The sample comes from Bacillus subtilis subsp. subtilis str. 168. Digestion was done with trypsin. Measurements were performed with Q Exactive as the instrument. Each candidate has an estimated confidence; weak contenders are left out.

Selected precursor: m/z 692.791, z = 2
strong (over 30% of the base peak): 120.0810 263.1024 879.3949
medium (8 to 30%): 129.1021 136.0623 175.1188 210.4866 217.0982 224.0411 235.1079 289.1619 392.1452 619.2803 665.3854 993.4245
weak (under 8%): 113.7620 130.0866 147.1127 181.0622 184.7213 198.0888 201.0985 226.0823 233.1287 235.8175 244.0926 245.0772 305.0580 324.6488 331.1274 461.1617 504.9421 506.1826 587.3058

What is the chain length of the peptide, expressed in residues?
Residue count: 11.

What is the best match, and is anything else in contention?
FDENPYSNENR
Chance of being right: 99%
Competing matches: none close

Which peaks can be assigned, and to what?
120.0810 imm(F), 175.1188 y1, 226.0823 int EN-H2O, 235.1079 a2, 244.0926 int EN, 245.0772 int DE, 263.1024 b2, 289.1619 y2, 331.1274 int SNE, 392.1452 b3, 506.1826 b4, 619.2803 y5, 879.3949 y7

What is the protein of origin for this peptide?
Altronate dehydratase (uxaA, O34673), residues 97 to 107.

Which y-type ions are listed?
y1, y2, y5 and y7.